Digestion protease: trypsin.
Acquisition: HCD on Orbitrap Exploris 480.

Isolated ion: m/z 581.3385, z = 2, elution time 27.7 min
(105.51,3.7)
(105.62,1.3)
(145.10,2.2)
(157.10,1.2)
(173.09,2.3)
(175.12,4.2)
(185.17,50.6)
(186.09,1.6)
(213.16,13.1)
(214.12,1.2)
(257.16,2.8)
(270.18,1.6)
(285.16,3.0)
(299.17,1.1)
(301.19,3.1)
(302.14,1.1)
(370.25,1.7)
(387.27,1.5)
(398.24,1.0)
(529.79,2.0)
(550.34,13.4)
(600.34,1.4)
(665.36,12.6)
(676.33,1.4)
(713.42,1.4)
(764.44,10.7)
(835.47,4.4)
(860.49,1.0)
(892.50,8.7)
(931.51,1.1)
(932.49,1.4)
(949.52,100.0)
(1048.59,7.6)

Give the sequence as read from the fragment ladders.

The precursor sits at m/z 581.3385 with charge 2+, so the neutral mass is 1160.662 Da.

y-ion series, C-terminus onward, starting at 19.018 (water plus a proton):
y1 175.12: +156.10 = R
y3 387.27: +212.15 = maybe L/I + V; order not shown
y4 550.34: +163.07 = Y
y5 665.36: +115.02 = D
y6 764.44: +99.08 = V
y7 835.47: +71.03 = A
y8 892.50: +57.03 = G
y9 949.52: +57.02 = G
y10 1048.59: +99.07 = V
MH+ - last y ion: 113.08 = L/I

Beginning at a proton (1.007), read the b ions from the N-terminus:
b2 213.16: +212.15 = maybe L/I + V; order not shown
b3 270.18: +57.02 = G
b? 398.24: +128.06 = maybe Q, or A + G; order not shown

From these steps alone: LVGGAVDY(212.15 Da)R. L is written for L/I.

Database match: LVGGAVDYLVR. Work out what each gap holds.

Gap 212.15 -> LV (212.152)
Peptide mass: 1160.655 Da (calculated).

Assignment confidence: 99%
Assigned peaks: internal VG = 157.10, y1 = 175.12, a2 = 185.17, internal GGA = 186.09, b2 = 213.16, internal VGG = 214.12, y2-NH3 = 257.16, b3 = 270.18, internal VGGA = 285.16, y3-NH3 = 370.25, y3 = 387.27, b5 = 398.24, y4 = 550.34, y5 = 665.36, y6 = 764.44, y7 = 835.47, y8 = 892.50, y9-H2O = 931.51, y9-NH3 = 932.49, y9 = 949.52, y10 = 1048.59
Looks chimeric with: TAEFLADIPGK (2+), giving b2 = 173.09, y3 = 301.19, b3 = 302.14, y6 = 600.34, y7 = 713.42, y8 = 860.49